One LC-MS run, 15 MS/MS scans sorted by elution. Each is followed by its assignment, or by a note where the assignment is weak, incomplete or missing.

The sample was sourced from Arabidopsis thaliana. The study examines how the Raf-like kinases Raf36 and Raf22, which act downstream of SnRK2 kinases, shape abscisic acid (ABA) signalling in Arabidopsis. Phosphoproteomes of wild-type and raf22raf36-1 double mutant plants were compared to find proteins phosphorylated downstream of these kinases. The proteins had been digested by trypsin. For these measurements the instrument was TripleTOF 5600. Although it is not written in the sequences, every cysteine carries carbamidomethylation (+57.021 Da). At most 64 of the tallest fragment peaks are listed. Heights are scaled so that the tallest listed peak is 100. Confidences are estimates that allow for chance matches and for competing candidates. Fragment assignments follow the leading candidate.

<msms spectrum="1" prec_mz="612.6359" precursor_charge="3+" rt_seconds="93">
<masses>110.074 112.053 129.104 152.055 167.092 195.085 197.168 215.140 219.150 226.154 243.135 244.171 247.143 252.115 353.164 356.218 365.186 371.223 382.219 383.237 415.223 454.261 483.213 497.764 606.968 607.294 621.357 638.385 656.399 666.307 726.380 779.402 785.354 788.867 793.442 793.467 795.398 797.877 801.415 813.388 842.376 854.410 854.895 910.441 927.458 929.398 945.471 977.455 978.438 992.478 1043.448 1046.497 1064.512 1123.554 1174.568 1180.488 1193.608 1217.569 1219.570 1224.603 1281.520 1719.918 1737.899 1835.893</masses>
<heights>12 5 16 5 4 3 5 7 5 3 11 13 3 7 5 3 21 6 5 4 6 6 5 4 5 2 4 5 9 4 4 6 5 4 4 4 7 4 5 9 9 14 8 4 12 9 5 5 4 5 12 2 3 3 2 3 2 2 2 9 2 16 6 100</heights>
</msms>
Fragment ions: {"244.171": "y2+ +PK", "785.354": "y7+", "842.376": "y8+ +G", "929.398": "y9+ +S", "1043.448": "y10+ +N", "1180.488": "y11+ +H", "797.877": "y15++", "854.410": "y16++ +L", "371.223": "b3+ +KLE", "656.399": "b6+ +IAT", "793.467": "b7+ +H", "454.261": "b8++ +N", "497.764": "b9++ +S", "129.104": "y1-H2O+", "226.154": "y2-H2O+", "945.471": "y10-H3PO4+", "788.867": "y15-H2O++", "638.385": "b6-H2O+", "606.968": "parent-NH3+++", "1835.893": "parent+", "356.218": "int(LEI)", "415.223": "int(EIAT)", "110.074": "immonium H"}
Call: KLEIATHNSGSLSSS[+79.9663]PK
Certainty: 60%
Also possible: KLEIATHNSGSLS[+79.9663]SSPK, probability 15%; KLEIATHNSGSLSS[+79.9663]SPK, probability 10%; KLEIATHNSGS[+79.9663]LSSSPK, probability 5%
The doubt is over which residue is modified.

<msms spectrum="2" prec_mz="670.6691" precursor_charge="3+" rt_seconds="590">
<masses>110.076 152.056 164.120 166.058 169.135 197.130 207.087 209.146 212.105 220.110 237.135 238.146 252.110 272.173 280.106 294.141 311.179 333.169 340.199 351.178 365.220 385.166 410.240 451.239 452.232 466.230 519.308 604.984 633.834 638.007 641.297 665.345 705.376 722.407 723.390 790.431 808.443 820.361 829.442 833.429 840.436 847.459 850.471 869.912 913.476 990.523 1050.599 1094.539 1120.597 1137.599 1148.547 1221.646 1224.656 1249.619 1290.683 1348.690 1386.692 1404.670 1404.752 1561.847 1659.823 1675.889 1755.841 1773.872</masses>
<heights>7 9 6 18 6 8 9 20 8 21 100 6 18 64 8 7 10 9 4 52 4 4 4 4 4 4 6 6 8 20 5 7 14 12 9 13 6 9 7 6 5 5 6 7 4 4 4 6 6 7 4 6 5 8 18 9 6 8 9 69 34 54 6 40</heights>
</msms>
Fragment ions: {"272.173": "y2+ +PR", "1148.547": "y9+", "1659.823": "y14+", "1773.872": "y15+ +N", "237.135": "b2+ +VH", "351.178": "b3+ +N", "869.912": "b15++", "722.407": "y6-H3PO4+", "850.471": "y7-H3PO4+", "1050.599": "y9-H3PO4+", "1137.599": "y10-H3PO4+", "633.834": "y11-H3PO4++", "1561.847": "y14-H3PO4+", "1675.889": "y15-H3PO4+", "1755.841": "y15-H2O+", "333.169": "b3-H2O+", "466.230": "b9-H2O++", "638.007": "parent-H3PO4+++", "169.135": "int(PV-CO)", "197.130": "int(PV)", "212.105": "int(NP)", "252.110": "int(HN)", "410.240": "int(NPVV)"}
Call: VHNPVVESSIQPQRS[+79.9663]PR
Certainty: 95%
PTMs: phosphorylation on S15
Theoretical neutral mass: 2008.9844 Da
Error: +0.5 ppm
Backbone bonds with an ion: 4 of 16

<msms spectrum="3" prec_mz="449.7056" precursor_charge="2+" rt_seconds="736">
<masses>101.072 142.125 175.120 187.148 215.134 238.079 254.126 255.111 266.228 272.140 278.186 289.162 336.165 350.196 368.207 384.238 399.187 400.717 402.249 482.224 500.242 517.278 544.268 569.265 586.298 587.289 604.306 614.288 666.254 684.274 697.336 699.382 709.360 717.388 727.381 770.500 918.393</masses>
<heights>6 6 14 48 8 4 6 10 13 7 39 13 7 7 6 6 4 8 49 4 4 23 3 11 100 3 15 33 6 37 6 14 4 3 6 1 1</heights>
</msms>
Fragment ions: {"175.120": "y1+ +R", "289.162": "y2+ +N", "402.249": "y3+ +L", "517.278": "y4+ +D", "684.274": "y5+ +S[+79.9663]", "399.187": "y6++ +L", "272.140": "y2-NH3+", "384.238": "y3-H2O+", "500.242": "y4-NH3+", "586.298": "y5-H3PO4+", "666.254": "y5-H2O+", "699.382": "y6-H3PO4+", "350.196": "y6-H3PO4++", "187.148": "a2+", "400.717": "parent-H3PO4++"}
Call: TLS[+79.9663]DLNR
Certainty: 95%
PTMs: phosphorylation on S3
Theoretical neutral mass: 897.3957 Da
Error: +1.0 ppm
Backbone bonds with an ion: 6 of 6

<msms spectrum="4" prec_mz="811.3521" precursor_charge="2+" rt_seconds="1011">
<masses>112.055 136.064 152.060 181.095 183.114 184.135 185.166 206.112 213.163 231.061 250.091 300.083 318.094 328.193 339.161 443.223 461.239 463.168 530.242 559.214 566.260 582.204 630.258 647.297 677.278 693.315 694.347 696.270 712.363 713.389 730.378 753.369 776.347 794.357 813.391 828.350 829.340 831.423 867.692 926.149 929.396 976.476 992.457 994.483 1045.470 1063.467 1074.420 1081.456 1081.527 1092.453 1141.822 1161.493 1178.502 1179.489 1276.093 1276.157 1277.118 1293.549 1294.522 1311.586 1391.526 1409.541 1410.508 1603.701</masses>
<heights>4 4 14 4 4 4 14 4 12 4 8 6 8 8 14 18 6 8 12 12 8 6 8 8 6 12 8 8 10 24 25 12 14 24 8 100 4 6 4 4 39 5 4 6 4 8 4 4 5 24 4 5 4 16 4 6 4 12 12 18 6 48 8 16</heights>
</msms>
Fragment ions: {"559.214": "y5+", "630.258": "y6+ +A", "828.350": "y8+ +PT", "929.396": "y9+ +T", "1092.453": "y10+ +Y", "1179.489": "y11+ +S", "1294.522": "y12+ +D", "1409.541": "y13+ +D", "213.163": "b2+ +LV", "328.193": "b3+ +D", "530.242": "b5+ +DS", "693.315": "b6+ +Y", "794.357": "b7+ +T", "992.457": "b9+ +PT", "461.239": "y5-H3PO4+", "730.378": "y8-H3PO4+", "831.423": "y9-H3PO4+", "994.483": "y10-H3PO4+", "1081.527": "y11-H3PO4+", "1161.493": "y11-H2O+", "1311.586": "y13-H3PO4+", "1391.526": "y13-H2O+", "696.270": "y13-H2O++", "776.347": "b7-H2O+", "1045.470": "b10-H2O+", "185.166": "a2+", "231.061": "int(DD)", "300.083": "int(DDS-H2O)", "318.094": "int(DDS)"}
Call: LVDDSYTPTASSS[+79.9663]AK
Certainty: 50%
Also possible: LVDDSYTPTASS[+79.9663]SAK, probability 30%; LVDDSYTPTAS[+79.9663]SSAK, probability 20%
The doubt is over which residue is modified.

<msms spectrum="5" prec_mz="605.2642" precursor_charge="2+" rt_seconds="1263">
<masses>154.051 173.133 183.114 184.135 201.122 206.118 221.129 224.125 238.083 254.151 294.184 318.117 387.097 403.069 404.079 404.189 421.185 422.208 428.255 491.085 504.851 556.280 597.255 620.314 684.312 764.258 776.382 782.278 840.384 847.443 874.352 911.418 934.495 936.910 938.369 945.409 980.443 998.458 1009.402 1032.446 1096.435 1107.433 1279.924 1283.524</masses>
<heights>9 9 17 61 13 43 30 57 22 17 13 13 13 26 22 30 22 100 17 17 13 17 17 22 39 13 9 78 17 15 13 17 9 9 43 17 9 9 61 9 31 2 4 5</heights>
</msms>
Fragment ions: {"294.184": "y2+ +FK", "782.278": "y6+", "938.369": "y8+ +GV", "1009.402": "y9+ +A", "1096.435": "y10+ +S", "201.122": "b2+ +IS", "428.255": "b5+ +AGV", "684.312": "y6-H3PO4+", "764.258": "y6-H2O+", "840.384": "y8-H3PO4+", "911.418": "y9-H3PO4+", "945.409": "y9-CH4SO+", "998.458": "y10-H3PO4+", "183.114": "b2-H2O+", "254.151": "b3-H2O+", "556.280": "parent-H3PO4++"}
Call: ISAGVSSM[+15.9949]S[+79.9663]FK
Certainty: 80%
Also possible: ISAGVSS[+79.9663]M[+15.9949]SFK, probability 15%; ISAGVS[+79.9663]SM[+15.9949]SFK, probability 5%
The doubt is over which residue is modified.

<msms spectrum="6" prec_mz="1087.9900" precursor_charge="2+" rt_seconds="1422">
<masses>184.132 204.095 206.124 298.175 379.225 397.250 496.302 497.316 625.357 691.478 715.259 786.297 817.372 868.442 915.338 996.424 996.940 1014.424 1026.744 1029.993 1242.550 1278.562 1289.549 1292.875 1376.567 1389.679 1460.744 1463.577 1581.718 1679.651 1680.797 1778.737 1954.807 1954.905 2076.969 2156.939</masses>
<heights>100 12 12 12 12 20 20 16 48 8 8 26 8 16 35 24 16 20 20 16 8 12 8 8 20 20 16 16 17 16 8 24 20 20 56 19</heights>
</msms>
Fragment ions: {"715.259": "y6+", "786.297": "y7+ +A", "915.338": "y8+ +E", "1014.424": "y9+ +V", "1289.549": "y12+ +SST", "1376.567": "y13+ +S", "1463.577": "y14+ +S", "1679.651": "y16+ +ES", "1778.737": "y17+ +V", "298.175": "b3+ +VPT", "397.250": "b4+ +V", "625.357": "b6+ +VE", "1389.679": "b14+", "817.372": "y8-H3PO4+", "1278.562": "y13-H3PO4+", "1581.718": "y16-H3PO4+", "868.442": "b9-H2O+"}
Call: VPTVVESSSSSTVEASNS[+79.9663]AEK
Certainty: 65%
Also possible: VPTVVESSSSSTVEAS[+79.9663]NSAEK, probability 30%
The doubt is over which residue is modified.
Taxon: Arabidopsis thaliana

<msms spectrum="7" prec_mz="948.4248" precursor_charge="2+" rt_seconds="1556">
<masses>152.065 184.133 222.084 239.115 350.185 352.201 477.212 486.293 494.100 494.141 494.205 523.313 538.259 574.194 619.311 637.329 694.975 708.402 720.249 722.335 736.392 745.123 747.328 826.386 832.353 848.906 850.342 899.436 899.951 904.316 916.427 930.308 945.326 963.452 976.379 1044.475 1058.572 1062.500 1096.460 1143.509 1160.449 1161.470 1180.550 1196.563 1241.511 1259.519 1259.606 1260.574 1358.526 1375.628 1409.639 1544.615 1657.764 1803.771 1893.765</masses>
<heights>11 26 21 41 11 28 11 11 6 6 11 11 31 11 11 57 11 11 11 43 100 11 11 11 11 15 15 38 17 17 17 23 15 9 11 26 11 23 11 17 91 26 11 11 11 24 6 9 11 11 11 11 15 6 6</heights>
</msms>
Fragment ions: {"722.335": "y6+", "976.379": "y8+ +SS[+79.9663]", "1160.449": "y10+ +PS", "1259.519": "y11+ +V", "1657.764": "y15+", "239.115": "b2+ +TH", "352.201": "b3+ +L", "538.259": "b5+ +AD", "637.329": "b6+ +V", "736.392": "b7+ +V", "1096.460": "y10-CH4SO+", "1241.511": "y11-H2O+", "1375.628": "y13-H3PO4+", "848.906": "y16-H3PO4++", "619.311": "b6-H2O+", "826.386": "b16-H3PO4++", "708.402": "a7+", "899.436": "parent-H3PO4++", "916.427": "parent-CH4SO++"}
Call: THLADVVPSSS[+79.9663]PTTM[+15.9949]EK
Certainty: 70%
Also possible: THLADVVPSS[+79.9663]SPTTM[+15.9949]EK, probability 15%; THLADVVPS[+79.9663]SSPTTM[+15.9949]EK, probability 15%
The doubt is over which residue is modified.

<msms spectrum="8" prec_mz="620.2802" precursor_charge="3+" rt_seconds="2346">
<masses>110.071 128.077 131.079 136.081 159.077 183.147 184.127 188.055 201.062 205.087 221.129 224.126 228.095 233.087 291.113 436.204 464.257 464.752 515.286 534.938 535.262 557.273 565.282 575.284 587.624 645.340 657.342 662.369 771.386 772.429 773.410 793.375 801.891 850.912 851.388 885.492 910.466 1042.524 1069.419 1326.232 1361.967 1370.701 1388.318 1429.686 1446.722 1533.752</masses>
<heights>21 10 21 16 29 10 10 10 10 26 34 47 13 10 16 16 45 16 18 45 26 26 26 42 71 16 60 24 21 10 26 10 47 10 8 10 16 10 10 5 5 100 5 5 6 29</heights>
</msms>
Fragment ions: {"662.369": "y5+", "464.257": "y7++ +HQ", "1042.524": "y8+ +D", "565.282": "y9++ +S", "657.342": "y11++ +AL", "1370.701": "y12+ +G", "1533.752": "y13+ +Y", "159.077": "b2+ +SA", "1069.419": "b10+", "128.077": "y2-NH3++", "645.340": "y5-NH3+", "772.429": "y6-H2O+", "773.410": "y6-NH3+", "910.466": "y7-NH3+", "801.891": "y14-H3PO4++", "228.095": "b3-H3PO4+", "587.624": "parent-H3PO4+++", "110.071": "immonium H"}
Call: SAS[+79.9663]YGALSDHQFSRPR
Certainty: 98%
PTMs: phosphorylation on S3
Theoretical neutral mass: 1857.8159 Da
Error: +1.5 ppm
Backbone bonds with an ion: 9 of 15

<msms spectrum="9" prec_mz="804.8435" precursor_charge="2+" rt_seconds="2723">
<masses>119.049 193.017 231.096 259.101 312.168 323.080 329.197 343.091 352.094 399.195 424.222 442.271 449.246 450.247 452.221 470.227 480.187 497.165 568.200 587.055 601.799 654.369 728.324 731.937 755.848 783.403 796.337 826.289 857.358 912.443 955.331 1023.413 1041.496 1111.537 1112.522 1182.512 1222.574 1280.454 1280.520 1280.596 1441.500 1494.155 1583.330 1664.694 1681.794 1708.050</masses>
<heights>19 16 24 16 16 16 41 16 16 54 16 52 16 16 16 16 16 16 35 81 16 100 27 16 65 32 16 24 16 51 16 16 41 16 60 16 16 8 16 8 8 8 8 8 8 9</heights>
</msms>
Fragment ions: {"329.197": "y3+ +PGR", "442.271": "y4+ +L", "654.369": "y6+ +PD", "783.403": "y7+ +E", "912.443": "y8+ +E", "1041.496": "y9+ +E", "1112.522": "y10+ +A", "231.096": "b2+ +TE", "497.165": "b4+ +S[+79.9663]V", "568.200": "b5+ +A", "826.289": "b7+ +EE", "955.331": "b8+ +E", "312.168": "y3-NH3+", "1280.596": "y12-H3PO4+", "399.195": "b4-H3PO4+", "470.227": "b5-H3PO4+", "728.324": "b7-H3PO4+", "857.358": "b8-H3PO4+", "1182.512": "b11-H3PO4+", "755.848": "parent-H3PO4++", "796.337": "parent-NH3++"}
Call: TES[+79.9663]VAEEEPDLPGR
Certainty: 95%
PTMs: phosphorylation on S3
Theoretical neutral mass: 1607.6716 Da
Error: +0.5 ppm
Backbone bonds with an ion: 8 of 13

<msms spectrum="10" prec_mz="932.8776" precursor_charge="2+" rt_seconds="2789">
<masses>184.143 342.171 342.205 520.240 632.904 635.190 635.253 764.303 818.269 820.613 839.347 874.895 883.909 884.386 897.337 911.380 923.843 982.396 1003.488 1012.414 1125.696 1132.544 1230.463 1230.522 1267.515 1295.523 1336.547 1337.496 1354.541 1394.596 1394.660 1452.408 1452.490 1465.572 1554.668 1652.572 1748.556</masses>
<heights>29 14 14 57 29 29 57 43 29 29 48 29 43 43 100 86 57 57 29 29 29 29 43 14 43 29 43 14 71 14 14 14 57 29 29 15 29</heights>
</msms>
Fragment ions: {"635.253": "y5+", "764.303": "y6+ +E", "911.380": "y7+ +F", "982.396": "y8+ +A", "1452.490": "y12+", "1652.572": "y14+ +AE", "1230.463": "b11+", "1267.515": "y11-H3PO4+", "1354.541": "y12-H3PO4+", "818.269": "y14-NH3++", "1003.488": "b10-H3PO4+"}
Call: VLAESESS[+79.9663]AFEDQCGR
Certainty: 40%
Also possible: VLAESES[+79.9663]SAFEDQCGR, probability 35%; VLAES[+79.9663]ESSAFEDQCGR, probability 15%
The doubt is over which residue is modified.

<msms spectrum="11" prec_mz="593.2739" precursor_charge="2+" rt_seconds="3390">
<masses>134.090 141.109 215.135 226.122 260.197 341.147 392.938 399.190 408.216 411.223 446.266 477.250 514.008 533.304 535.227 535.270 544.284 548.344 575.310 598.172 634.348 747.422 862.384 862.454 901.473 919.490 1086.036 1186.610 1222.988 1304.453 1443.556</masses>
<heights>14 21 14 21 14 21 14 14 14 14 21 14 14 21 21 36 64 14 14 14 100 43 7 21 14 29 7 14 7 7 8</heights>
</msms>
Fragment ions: {"260.197": "y2+ +LK", "446.266": "y4+ +AD", "533.304": "y5+ +S", "634.348": "y6+ +T", "747.422": "y7+ +L", "862.454": "y8+ +D", "919.490": "y9+ +G", "901.473": "y9-H2O+", "226.122": "b3-H3PO4+", "341.147": "b4-H3PO4+", "544.284": "parent-H3PO4++"}
Call: S[+79.9663]VGDLTSADLK
Certainty: 99%
PTMs: phosphorylation on S1
Theoretical neutral mass: 1184.5326 Da
Error: +0.5 ppm
Backbone bonds with an ion: 7 of 10
Taxon: Arabidopsis thaliana

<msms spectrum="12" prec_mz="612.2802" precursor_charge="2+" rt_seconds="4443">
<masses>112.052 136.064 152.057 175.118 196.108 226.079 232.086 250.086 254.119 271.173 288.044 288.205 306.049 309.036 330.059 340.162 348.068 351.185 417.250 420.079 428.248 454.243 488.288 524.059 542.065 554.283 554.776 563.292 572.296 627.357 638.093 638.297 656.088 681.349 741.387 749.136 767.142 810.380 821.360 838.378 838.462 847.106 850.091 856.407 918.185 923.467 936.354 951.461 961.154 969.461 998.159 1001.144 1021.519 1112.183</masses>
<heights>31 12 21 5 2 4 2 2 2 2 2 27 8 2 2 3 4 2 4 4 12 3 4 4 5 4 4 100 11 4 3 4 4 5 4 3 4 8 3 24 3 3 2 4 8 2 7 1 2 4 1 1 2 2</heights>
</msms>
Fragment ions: {"175.118": "y1+ +R", "288.205": "y2+ +L", "417.250": "y3+ +E", "488.288": "y4+ +A", "428.248": "y7++ +PNR", "936.354": "b9+", "271.173": "y2-NH3+", "627.357": "y5-NH3+", "838.462": "y7-NH3+", "638.297": "b7-H3PO4+", "838.378": "b9-H3PO4+", "951.461": "b10-H3PO4+", "563.292": "parent-H3PO4++"}
Call: SGGS[+79.9663]PNRAELR
Certainty: 90%
Also possible: S[+79.9663]GGSPNRAELR, probability 5%
The doubt is over which residue is modified.
PTMs: phosphorylation on S4
Theoretical neutral mass: 1222.5456 Da
Error: +0.2 ppm
Backbone bonds with an ion: 5 of 10

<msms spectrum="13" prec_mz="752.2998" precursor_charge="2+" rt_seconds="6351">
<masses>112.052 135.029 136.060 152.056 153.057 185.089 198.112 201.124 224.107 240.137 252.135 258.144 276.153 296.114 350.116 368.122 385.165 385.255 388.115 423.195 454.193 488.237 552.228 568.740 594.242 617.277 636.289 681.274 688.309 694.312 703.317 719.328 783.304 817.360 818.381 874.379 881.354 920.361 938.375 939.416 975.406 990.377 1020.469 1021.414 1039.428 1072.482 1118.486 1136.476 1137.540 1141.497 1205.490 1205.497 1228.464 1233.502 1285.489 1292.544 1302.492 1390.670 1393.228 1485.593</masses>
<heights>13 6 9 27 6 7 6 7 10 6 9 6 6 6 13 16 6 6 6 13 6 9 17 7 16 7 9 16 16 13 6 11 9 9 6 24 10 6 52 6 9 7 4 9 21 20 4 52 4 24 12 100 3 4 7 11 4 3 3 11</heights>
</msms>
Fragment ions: {"276.153": "y2+ +EK", "423.195": "y3+ +M[+15.9949]", "552.228": "y4+ +E", "681.274": "y5+ +E", "881.354": "y7+ +EA", "938.375": "y8+ +G", "1039.428": "y9+ +T", "1136.476": "y10+ +P", "568.740": "y10++", "201.124": "b2+ +LS", "368.122": "b3+ +S[+79.9663]", "258.144": "y2-H2O+", "488.237": "y4-CH4SO+", "617.277": "y5-CH4SO+", "688.309": "y6-CH4SO+", "817.360": "y7-CH4SO+", "874.379": "y8-CH4SO+", "920.361": "y8-H2O+", "1021.414": "y9-H2O+", "1072.482": "y10-CH4SO+", "1205.497": "y11-H3PO4+", "1292.544": "y12-H3PO4+", "350.116": "b3-H2O+", "703.317": "parent-H3PO4++"}
Call: LSS[+79.9663]PTGEAEEM[+15.9949]EK
Certainty: 95%
PTMs: phosphorylation on S3 and oxidation on M11
Theoretical neutral mass: 1502.5848 Da
Error: +0.2 ppm
Backbone bonds with an ion: 9 of 12

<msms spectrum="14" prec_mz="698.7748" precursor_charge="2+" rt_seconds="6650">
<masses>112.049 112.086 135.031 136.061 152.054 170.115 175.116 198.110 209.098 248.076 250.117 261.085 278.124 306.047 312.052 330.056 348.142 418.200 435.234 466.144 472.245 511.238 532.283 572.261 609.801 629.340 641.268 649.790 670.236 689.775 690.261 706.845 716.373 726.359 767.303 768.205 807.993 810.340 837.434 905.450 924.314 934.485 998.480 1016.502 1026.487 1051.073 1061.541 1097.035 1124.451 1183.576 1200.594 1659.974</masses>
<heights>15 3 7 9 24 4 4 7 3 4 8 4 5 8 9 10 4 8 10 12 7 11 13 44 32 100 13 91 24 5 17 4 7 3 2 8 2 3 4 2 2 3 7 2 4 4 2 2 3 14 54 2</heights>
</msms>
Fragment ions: {"175.116": "y1+ +R", "435.234": "y3+ +PY", "532.283": "y4+ +P", "629.340": "y5+ +P", "768.205": "b5+", "418.200": "y3-NH3+", "511.238": "y8-H3PO4++", "261.085": "b2-NH3+", "670.236": "b5-H3PO4+", "1124.451": "b9-H3PO4+", "250.117": "a2+", "649.790": "parent-H3PO4++", "689.775": "parent-H2O++", "690.261": "parent-NH3++", "112.086": "immonium R-NH3"}
Call: NYS[+79.9663]RS[+79.9663]PPPYR
Certainty: 90%
PTMs: phosphorylation on S3 and phosphorylation on S5
Theoretical neutral mass: 1395.5374 Da
Error: -1.7 ppm
Backbone bonds with an ion: 4 of 9

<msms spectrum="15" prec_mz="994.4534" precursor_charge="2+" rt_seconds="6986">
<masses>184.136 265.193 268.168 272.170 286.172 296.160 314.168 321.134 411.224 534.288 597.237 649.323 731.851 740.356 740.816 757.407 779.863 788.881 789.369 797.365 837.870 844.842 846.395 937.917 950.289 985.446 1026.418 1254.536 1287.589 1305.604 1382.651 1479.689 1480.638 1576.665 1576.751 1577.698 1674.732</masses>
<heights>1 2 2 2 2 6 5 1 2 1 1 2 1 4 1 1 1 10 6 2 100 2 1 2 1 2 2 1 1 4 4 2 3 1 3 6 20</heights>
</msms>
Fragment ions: {"272.170": "y2+ +PR", "597.237": "y5+ +ASS[+79.9663]", "797.365": "y7+ +SL", "1026.418": "y9+ +ND", "1254.536": "y11+ +LD", "1480.638": "y13+ +PE", "740.816": "y13++", "1577.698": "y14+ +P", "1674.732": "y15+ +P", "837.870": "y15++", "937.917": "y17++ +SI", "314.168": "b3+ +[+42.0106]-ASI", "411.224": "b4+ +P", "1382.651": "y13-H3PO4+", "1479.689": "y14-H3PO4+", "740.356": "y14-H3PO4++", "1576.751": "y15-H3PO4+", "788.881": "y15-H3PO4++", "296.160": "b3-H2O+", "286.172": "a3+", "985.446": "parent-H2O++", "534.288": "int(PPPEL)"}
Call: [+42.0106]-ASIPPPELDNDSLASS[+79.9663]PR
Certainty: 85%
Also possible: [+42.0106]-ASIPPPELDNDSLAS[+79.9663]SPR, probability 15%
The doubt is over which residue is modified.
PTMs: acetylation on the N-terminus and phosphorylation on S16
Theoretical neutral mass: 1986.8936 Da
Error: -0.7 ppm
Backbone bonds with an ion: 9 of 17